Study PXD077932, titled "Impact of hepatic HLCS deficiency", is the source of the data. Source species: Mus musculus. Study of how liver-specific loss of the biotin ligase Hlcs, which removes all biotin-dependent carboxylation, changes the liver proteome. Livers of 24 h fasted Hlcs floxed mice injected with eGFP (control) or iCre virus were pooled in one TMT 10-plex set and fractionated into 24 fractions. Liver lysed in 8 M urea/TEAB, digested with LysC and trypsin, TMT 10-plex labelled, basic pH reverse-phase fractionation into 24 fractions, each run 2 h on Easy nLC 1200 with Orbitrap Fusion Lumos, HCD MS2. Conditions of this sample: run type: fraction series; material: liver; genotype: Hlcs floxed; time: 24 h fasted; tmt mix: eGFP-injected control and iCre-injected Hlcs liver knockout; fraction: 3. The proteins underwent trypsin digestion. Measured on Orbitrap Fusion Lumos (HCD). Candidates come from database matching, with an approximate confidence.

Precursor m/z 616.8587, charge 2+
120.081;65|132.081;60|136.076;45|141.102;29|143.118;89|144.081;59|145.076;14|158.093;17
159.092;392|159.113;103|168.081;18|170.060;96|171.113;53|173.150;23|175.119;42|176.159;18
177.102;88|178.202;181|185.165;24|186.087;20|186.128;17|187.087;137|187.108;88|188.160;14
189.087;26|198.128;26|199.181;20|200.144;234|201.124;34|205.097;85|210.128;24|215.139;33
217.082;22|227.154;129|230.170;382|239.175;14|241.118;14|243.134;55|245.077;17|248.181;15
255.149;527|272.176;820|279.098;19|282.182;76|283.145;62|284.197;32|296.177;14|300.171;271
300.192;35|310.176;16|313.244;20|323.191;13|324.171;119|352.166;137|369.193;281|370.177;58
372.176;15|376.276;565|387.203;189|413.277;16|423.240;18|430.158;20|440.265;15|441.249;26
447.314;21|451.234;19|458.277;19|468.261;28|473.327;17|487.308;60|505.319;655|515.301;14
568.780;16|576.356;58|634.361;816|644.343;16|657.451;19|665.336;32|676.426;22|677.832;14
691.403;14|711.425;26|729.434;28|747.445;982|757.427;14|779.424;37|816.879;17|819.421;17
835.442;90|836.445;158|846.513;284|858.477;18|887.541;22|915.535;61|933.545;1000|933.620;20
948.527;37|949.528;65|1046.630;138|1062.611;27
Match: WLSVLEEK[TMT6plex]
Confidence: 0.99
Modified residues: a TMT 6/10/11-plex tag on K8
Monoisotopic mass: 1231.7015 Da
Mass error: +1.1 ppm
Share of listed intensity explained: 67%
Cleavages seen: 7 of 7
Source protein: Acetoacetyl-CoA synthetase (Aacs, Q9D2R0)
Organism: Mus musculus
Observed mass: 1231.703 Da
Order taken from the database: none
Identified fragments: immonium W (159.092), int SV-CO (159.113), int SV (187.108), int LS (201.124), int LE-CO (215.139), tag ion (230.170), int LE (243.134), a2 (272.176), int LSV-H2O (282.182), b2 (300.171), int LSV (300.192), b3-H2O (369.193), int LEE (372.176), y1 (376.276), b3 (387.203), int LSVL (413.277), b4-H2O (468.261), y2-H2O (487.308), y2 (505.319), y7-NH3++ (515.301), y3 (634.361), y4-H2O (729.434), y4 (747.445), y5 (846.513), y6-H2O (915.535), y6 (933.545), y7 (1046.630)